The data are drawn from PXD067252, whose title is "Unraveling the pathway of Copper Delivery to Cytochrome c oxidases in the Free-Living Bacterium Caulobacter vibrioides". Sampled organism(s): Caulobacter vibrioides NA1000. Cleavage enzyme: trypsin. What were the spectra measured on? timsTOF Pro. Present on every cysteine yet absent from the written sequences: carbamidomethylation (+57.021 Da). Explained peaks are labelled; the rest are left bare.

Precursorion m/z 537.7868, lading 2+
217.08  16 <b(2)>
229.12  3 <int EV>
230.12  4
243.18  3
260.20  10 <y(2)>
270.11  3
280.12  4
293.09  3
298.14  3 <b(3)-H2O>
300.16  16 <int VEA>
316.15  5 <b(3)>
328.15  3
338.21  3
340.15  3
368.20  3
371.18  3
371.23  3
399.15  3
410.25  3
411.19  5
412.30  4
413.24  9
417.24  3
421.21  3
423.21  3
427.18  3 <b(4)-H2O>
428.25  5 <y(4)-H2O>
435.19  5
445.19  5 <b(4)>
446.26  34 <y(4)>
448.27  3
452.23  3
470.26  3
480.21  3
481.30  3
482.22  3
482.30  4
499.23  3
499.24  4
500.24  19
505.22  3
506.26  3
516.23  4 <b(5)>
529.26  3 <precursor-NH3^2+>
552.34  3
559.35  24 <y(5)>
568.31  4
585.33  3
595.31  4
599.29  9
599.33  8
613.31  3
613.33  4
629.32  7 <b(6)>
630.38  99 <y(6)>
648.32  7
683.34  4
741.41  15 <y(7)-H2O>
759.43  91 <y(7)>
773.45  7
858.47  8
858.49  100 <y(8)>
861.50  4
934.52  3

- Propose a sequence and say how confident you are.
  SEVEAIADLK (high, 99%)